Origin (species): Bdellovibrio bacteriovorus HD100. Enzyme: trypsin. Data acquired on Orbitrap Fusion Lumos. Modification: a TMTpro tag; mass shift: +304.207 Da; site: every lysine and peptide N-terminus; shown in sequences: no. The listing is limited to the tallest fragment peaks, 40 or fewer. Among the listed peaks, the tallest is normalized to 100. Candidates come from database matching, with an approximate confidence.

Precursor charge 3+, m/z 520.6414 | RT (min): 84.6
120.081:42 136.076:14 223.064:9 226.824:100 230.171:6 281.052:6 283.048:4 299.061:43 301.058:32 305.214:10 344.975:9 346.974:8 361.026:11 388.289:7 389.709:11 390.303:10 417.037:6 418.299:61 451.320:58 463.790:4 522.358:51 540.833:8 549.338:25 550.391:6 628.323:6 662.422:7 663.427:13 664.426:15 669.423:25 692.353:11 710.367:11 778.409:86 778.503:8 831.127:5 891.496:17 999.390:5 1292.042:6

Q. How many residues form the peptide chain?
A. Residue count: 8.

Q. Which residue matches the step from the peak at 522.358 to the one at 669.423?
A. The gap equals 147.065 and corresponds to phenylalanine (F), which has a residue mass of 147.068.

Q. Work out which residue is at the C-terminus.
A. K, lysine.

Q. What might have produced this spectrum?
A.
  LMNDLFAK | 99%

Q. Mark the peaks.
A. 120.081 imm(F), 305.214 cleaved tag, 390.303 a1, 418.299 b1, 451.320 y1, 522.358 y2, 549.338 b2, 669.423 y3, 778.409 b4, 891.496 b5

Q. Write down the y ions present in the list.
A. y1, y2 and y3.

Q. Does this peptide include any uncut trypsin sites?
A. There are none.

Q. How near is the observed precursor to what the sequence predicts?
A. Error in ppm: -0.9 (calculated m/z 520.6419).